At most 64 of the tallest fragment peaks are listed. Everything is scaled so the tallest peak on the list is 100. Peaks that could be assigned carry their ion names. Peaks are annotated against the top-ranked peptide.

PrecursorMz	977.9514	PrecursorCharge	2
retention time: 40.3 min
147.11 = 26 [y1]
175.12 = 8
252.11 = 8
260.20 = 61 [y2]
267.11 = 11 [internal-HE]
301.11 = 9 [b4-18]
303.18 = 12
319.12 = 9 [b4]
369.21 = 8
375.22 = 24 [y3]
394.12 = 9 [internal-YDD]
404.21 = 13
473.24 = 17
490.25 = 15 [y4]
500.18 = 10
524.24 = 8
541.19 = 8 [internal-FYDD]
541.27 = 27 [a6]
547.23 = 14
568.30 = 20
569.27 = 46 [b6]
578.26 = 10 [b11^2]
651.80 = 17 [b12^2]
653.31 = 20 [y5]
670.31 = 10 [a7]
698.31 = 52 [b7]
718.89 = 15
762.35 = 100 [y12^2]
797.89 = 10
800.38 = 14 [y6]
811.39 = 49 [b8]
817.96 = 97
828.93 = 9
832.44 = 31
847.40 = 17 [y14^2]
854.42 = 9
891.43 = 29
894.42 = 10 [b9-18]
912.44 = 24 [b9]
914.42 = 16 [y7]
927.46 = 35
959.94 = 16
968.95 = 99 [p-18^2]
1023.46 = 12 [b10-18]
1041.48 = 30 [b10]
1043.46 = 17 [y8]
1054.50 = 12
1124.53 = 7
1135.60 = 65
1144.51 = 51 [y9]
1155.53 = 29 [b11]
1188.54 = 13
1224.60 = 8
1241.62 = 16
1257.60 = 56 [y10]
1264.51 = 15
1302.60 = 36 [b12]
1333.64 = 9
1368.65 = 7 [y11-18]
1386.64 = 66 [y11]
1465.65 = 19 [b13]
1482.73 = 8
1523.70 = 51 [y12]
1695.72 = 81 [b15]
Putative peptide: SSSGLHELTENFYDDIK - high, 99%
Modifications: none | Formula: C85H127N21O32 | Precursor mass error: -3.8 ppm | Intensity explained: 69% | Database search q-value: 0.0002 | Order not shown by the fragments: none

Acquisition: Biological source: Arabidopsis thaliana. Recorded for this sample: material: cell suspension culture; extract: GSrhino affinity purification, on-bead digest. The digestion used trypsin. The mass spectrometer was Q Exactive.